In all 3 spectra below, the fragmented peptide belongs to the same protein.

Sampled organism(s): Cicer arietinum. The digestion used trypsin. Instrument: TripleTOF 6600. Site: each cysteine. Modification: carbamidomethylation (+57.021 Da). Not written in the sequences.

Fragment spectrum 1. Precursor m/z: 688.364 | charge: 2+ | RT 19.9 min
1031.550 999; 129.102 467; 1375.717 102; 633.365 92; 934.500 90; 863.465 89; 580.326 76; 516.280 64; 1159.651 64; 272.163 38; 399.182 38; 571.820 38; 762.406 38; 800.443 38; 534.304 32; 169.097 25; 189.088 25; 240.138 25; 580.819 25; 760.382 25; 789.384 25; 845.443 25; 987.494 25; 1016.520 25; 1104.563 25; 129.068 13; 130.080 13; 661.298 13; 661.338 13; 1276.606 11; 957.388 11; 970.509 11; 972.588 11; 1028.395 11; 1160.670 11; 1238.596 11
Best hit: SEKPATEVYVPR - 0.99
Peak labels: 1031.55: y9, 1375.72: precursor, 633.37: y5, 934.50: y8, 863.47: y7, 580.33: y10++, 516.28: y9++, 1159.65: y10, 571.82: y10-NH3++, 762.41: y6, 534.30: y4, 169.10: internal-PA, 189.09: a2, 845.44: y7-H2O, 987.49: b9-H2O, 1104.56: b10

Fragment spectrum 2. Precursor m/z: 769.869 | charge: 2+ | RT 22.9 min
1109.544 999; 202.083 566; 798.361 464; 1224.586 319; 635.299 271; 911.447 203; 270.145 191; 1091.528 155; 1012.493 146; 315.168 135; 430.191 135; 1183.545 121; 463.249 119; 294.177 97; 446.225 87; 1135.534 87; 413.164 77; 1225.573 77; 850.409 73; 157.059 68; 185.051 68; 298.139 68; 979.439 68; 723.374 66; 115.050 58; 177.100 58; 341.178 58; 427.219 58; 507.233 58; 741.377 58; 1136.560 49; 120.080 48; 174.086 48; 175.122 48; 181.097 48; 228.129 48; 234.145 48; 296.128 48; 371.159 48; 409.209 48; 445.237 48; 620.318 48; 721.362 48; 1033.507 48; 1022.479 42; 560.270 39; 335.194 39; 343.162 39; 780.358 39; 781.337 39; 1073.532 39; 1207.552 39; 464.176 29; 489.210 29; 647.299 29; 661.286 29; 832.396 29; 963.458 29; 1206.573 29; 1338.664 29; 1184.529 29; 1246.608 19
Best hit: SNLDPTIYGDQTSK - 0.99
Peak labels: 1109.54: y10, 202.08: b2, 798.36: y7, 1224.59: y11, 635.30: y6, 911.45: y8, 1091.53: y10-H2O, 1012.49: y9, 315.17: b3, 430.19: b4, 463.25: y4, 446.23: y4-NH3, 413.16: b4-NH3, 298.14: b3-NH3, 723.37: b7-H2O, 427.22: internal-LDPT, 741.38: b7, 174.09: a2, 234.15: y2, 445.24: y4-H2O, 560.27: y5-H2O, 335.19: y3, 343.16: internal-NLD, 780.36: y7-H2O, 781.34: y7-NH3, 1207.55: y11-NH3, 464.18: internal-YGDQ, 647.30: internal-PTIYGD, 1206.57: y11-H2O

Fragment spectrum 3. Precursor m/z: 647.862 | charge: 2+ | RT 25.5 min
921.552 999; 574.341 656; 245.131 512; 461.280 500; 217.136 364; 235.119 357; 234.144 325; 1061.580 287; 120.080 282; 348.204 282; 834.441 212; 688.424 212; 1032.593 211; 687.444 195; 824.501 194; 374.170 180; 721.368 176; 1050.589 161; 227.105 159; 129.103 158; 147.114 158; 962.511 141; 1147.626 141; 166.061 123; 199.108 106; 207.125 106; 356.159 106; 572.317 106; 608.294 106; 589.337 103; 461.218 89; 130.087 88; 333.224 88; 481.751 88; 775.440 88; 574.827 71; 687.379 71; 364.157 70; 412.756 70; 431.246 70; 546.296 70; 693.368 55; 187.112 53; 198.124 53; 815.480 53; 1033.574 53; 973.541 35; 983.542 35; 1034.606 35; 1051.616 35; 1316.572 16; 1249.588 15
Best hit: FPEPHIIQVSK - 0.99
Peak labels: 921.55: y8, 245.13: b2, 461.28: y4, 217.14: a2, 235.12: internal-PH, 234.14: y2, 1061.58: b9, 120.08: F immonium, 348.20: internal-PHI, 834.44: b7, 1032.59: y9-H2O, 687.44: y6, 824.50: y7, 374.17: b3, 721.37: b6, 1050.59: y9, 227.11: internal-PE, 129.10: y1-H2O, 147.11: y1, 962.51: b8, 1147.63: y10, 199.11: internal-PE-CO, 207.13: internal-PH-CO, 356.16: b3-H2O, 608.29: b5, 461.22: internal-PEPH, 130.09: y1-NH3, 481.75: b8++, 687.38: internal-PEPHII, 412.76: y7++, 693.37: a6, 1033.57: y9-NH3

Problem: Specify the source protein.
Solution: Lipoxygenase (LOC101491605, A0A3Q7YAD4).

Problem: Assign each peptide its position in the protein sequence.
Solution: SEKPATEVYVPR (253-264), FPEPHIIQVSK (349-359), SNLDPTIYGDQTSK (391-404).

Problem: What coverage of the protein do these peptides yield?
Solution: 37 of 859 residues (4%).